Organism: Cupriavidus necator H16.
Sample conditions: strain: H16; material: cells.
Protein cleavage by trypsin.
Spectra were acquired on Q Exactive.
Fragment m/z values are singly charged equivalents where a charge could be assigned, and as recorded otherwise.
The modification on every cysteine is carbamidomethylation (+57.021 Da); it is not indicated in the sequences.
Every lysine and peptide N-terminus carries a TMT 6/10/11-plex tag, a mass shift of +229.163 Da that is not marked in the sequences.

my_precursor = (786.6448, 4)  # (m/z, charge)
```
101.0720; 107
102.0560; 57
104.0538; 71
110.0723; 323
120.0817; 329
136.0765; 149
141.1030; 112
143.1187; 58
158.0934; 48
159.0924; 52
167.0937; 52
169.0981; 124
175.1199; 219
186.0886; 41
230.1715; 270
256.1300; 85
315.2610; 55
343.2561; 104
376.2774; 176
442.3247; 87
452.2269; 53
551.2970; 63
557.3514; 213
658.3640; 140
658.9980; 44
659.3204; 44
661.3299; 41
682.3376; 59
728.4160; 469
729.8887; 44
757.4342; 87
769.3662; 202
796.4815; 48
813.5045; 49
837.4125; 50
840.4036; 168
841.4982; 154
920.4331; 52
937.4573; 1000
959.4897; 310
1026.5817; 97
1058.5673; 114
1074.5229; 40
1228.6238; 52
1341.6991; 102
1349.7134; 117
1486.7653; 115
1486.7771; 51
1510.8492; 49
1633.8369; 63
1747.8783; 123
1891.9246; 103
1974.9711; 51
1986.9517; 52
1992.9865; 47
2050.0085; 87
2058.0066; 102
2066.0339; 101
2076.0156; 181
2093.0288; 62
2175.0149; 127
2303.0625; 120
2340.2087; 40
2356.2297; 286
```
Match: unknown